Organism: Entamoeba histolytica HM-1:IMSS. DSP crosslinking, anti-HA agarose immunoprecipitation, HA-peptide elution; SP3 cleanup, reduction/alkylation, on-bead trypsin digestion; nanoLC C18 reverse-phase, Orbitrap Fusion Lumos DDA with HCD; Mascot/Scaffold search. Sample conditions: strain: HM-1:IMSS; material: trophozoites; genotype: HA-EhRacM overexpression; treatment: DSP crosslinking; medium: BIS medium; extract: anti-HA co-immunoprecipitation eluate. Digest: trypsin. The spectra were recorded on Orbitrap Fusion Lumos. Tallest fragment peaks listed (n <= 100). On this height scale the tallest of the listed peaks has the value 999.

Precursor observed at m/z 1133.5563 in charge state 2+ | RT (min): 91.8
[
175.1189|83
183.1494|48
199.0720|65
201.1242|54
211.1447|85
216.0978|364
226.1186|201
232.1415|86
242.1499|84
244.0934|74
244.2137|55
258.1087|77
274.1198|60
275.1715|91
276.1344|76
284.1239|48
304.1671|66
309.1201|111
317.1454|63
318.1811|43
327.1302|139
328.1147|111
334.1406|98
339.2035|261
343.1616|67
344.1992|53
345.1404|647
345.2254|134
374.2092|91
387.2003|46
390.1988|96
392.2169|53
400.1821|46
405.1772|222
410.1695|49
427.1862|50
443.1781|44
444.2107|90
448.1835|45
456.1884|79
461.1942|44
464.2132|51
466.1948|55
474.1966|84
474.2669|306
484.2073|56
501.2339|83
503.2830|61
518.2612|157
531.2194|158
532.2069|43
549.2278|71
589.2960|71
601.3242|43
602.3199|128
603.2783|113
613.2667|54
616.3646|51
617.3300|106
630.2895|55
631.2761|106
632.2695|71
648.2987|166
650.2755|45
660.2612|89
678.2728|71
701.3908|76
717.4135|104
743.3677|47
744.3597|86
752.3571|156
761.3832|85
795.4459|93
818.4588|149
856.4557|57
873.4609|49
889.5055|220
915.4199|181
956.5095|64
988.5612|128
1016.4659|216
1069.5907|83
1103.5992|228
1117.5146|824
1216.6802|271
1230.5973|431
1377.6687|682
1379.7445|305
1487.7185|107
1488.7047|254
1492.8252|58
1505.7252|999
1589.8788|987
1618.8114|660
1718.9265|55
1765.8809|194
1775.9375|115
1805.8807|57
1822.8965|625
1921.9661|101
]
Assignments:
ion	m/z
y1	175.1189
b2-NH3	199.0720
b2	216.0978
y2	232.1415
int. IQ	242.1499
int. NE	244.0934
int. QF	276.1344
int. VGF	304.1671
a3	317.1454
int. GFI	318.1811
b3-H2O	327.1302
b3-NH3	328.1147
int. NEV	343.1616
b3	345.1404
y3	345.2254
int. NEVG	400.1821
b4-NH3	427.1862
b4	444.2107
y4	474.2669
b5-NH3	484.2073
b5	501.2339
y5	589.2960
b6-H2O	630.2895
b6-NH3	631.2761
b6	648.2987
b7-H2O	743.3677
b7-NH3	744.3597
y6	752.3571
b7	761.3832
y7	915.4199
y8	1016.4659
y9	1117.5146
y10	1230.5973
y11	1377.6687
y12-H2O	1487.7185
y12-NH3	1488.7047
y12	1505.7252
y13	1618.8114
y14	1765.8809
y15-NH3	1805.8807
y15	1822.8965
y16	1921.9661
Peptide call: TNEVGFIQFITTYYDELGR, probability 99%
Mods: none
Chemical formula: C104H152N24O33
Calculated mass: 2265.0954 Da
Intensity explained: 58%
Bonds covered: 17 of 18
Protein match: Protein transport protein SEC23 (EHI_008730, A0A8U0WPW4)
Taxon: Entamoeba histolytica
Residues the ladder does not order: T1-N2
Probably co-isolated: EAGSFGEPLYLDVATTLLDAGK, charge 2, m/z 1134.08; its peaks: b3 258.1087, y3 275.1715, y4 390.1988, y5 503.2830, b6 549.2278, y6 616.3646, b7 678.2728, y7 717.4135, y8 818.4588, y10 988.5612, y11 1103.5992, y12 1216.6802, y13 1379.7445, y14 1492.8252, y15 1589.8788, y16 1718.9265, y17 1775.9375